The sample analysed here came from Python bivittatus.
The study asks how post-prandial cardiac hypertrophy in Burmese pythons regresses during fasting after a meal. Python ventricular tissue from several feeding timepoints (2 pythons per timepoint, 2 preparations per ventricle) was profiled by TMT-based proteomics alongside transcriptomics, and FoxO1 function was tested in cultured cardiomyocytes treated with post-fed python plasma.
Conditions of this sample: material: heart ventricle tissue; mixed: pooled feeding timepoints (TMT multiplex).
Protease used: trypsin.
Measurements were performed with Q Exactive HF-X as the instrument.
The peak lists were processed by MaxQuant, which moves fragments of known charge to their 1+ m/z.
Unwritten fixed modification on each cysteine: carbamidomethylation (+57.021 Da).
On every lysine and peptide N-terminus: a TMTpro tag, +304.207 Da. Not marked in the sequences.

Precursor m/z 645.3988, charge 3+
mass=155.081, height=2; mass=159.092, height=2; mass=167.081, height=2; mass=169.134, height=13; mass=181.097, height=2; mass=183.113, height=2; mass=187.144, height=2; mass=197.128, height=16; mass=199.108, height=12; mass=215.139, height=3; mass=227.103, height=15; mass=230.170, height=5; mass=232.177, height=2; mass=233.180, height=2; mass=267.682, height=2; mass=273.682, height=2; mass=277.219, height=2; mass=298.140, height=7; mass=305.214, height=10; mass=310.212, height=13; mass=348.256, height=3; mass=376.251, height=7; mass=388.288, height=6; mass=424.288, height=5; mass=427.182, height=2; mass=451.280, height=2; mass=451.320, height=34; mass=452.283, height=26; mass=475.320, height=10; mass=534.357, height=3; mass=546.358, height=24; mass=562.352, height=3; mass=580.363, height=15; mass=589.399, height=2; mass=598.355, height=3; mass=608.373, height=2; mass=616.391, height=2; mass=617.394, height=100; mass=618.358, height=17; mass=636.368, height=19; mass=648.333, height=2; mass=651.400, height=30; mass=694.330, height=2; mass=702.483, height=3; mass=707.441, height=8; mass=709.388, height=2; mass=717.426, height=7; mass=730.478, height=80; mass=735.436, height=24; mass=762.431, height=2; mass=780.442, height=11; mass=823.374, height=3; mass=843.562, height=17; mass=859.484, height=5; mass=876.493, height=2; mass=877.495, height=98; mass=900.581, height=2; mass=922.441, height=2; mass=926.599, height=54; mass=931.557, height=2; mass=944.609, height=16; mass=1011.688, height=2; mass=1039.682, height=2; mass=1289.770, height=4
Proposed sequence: AVAALLTIPEAEK
Match confidence: 0.99
Not ruled out: none in contention
PTMs: only the fixed ones; Elemental formula: C76[13C]14H154N16[15N]4O25; Error: +0.0 ppm; Bonds covered: 12 of 12; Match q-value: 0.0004; Protein match: Cullin-associated NEDD8-dissociated protein 1 (CAND1, A0A9F5IPX2); Protein's organism: Python bivittatus; Observed mass: 1933.175 Da
Assignments: y(1) +K (451.320) | y(2) +E (580.363) | y(3) +A (651.400) | y(4) +E (780.442) | y(5) +P (877.495) | b(1) +A (376.251) | b(2) +V (475.320) | b(3) +A (546.358) | b(4) +A (617.394) | b(5) +L (730.478) | b(6) +L (843.562) | b(7) +T (944.609) | y(2)-H2O (562.352) | y(4)-H2O (762.431) | y(5)-H2O (859.484) | b(7)-H2O (926.599) | b(8)-H2O (1039.682) | a(1) (348.256) | a(4) (589.399) | a(5) (702.483) | internal-LT-CO (187.144) | internal-LT-H2O (197.128) | internal-PE-CO (199.108) | internal-LT (215.139) | internal-PE (227.103) | internal-PEA (298.140) | internal-PEAE (427.182) | cleaved tag (305.214)